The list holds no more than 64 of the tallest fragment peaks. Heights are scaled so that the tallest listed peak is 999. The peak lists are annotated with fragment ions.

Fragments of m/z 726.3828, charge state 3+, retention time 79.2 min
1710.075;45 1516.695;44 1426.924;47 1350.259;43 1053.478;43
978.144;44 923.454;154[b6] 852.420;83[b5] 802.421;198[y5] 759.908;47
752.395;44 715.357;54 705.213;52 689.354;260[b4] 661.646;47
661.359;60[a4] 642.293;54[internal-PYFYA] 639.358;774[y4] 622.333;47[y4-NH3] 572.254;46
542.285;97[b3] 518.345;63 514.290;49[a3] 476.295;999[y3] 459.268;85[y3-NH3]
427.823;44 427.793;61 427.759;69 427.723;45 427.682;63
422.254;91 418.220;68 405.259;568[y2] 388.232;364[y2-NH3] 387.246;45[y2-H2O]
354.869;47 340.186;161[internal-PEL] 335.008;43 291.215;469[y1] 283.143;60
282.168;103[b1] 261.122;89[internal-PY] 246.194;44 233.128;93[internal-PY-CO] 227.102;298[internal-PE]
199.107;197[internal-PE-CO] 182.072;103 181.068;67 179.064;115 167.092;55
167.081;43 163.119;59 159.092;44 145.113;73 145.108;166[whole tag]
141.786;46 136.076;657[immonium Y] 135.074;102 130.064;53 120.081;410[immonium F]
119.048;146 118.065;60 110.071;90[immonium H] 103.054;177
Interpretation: (itraq4)-HPYFYAPELLYYANK(itraq4)
Chance of being right: 99%
PTMs: an iTRAQ 4-plex tag on the N-terminus and an iTRAQ 4-plex tag on K15; Molecular formula: C102[13C]6H149N21[15N]2O25; Matched intensity: 73%; Bond coverage: 10 of 14; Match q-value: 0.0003; Neutral mass: 2176.127 Da; Residues the ladder does not order: P2-Y3, P7-L10

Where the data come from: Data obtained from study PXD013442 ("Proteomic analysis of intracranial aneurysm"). This one is from Homo sapiens. Recorded for this sample: material: brain vessel tissue; groups in itraq mix: control and three intracranial aneurysm subgroups (pooled). Enzymatic digestion was performed using trypsin. The instrument in this experiment was LTQ Orbitrap; ions were fragmented by HCD.